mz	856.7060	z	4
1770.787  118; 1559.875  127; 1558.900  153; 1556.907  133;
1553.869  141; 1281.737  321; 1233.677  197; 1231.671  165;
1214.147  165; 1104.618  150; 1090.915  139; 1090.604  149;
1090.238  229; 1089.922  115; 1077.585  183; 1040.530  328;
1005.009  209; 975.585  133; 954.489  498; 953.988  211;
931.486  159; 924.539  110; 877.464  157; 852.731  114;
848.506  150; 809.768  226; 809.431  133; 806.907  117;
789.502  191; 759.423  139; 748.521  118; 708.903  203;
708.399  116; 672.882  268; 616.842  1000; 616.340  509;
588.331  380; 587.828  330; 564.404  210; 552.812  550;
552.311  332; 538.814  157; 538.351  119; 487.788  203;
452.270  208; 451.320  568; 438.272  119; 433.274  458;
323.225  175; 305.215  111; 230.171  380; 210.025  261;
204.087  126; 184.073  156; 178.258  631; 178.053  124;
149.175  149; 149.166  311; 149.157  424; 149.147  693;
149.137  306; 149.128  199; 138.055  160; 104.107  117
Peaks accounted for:
y1 451.32
y2 564.40
y4 748.52
y15 2+ 953.99
b7 2+ 452.27
b8 2+ 487.79
b9 2+ 552.31
b10 2+ 587.83
b11 1231.67
b11 2+ 616.34
b12 2+ 672.88
b13 2+ 708.40
intact tag 305.22
b9 2+ iso1 552.81
b10 2+ iso1 588.33
b11 2+ iso1 616.84
b13 2+ iso1 708.90
y15 2+ iso1 954.49
Putative peptide: (tmtpro)-RAAAASAAEAGIATPGTEGERDSDDALLK(tmtpro) isolated at M+1
Reliability: 0.35
Runners-up: something else - 0.65
Precursor neutral mass: 3422.795 Da (M+1 peak)

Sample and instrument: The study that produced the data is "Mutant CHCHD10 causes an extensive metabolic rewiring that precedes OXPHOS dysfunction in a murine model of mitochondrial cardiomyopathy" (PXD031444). Taxon: Mus musculus. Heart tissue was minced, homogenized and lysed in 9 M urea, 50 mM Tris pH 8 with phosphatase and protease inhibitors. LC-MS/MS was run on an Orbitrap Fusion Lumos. Conditions of this sample: material: heart. The proteins were cleaved with trypsin. How were the spectra acquired? On Orbitrap Fusion Lumos, using HCD.